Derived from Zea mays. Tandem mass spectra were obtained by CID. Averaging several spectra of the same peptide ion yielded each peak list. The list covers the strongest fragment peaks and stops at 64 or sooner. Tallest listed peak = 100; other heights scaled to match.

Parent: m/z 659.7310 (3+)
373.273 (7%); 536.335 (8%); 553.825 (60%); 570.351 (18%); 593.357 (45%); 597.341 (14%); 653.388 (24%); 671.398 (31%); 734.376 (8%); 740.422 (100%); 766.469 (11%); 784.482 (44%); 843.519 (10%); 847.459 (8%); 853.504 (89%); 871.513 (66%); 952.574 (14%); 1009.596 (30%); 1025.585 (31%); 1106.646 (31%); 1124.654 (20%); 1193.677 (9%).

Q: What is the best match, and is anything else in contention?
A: KITNLTLSPGVIFGYLLK
Posterior probability: 0.99

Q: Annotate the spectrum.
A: y(3) = 373.273, y(4) = 536.335, y(10) 2+ = 553.825, b(5) = 570.351, y(5) = 593.357, y(11) 2+ = 597.341, b(6)-H2O = 653.388, b(6) = 671.398, y(6) = 740.422, b(7)-H2O = 766.469, b(7) = 784.482, a(8) = 843.519, y(7) = 853.504, b(8) = 871.513, y(8) = 952.574, y(9) = 1009.596, b(10) = 1025.585, y(10) = 1106.646, b(11) = 1124.654, y(11) = 1193.677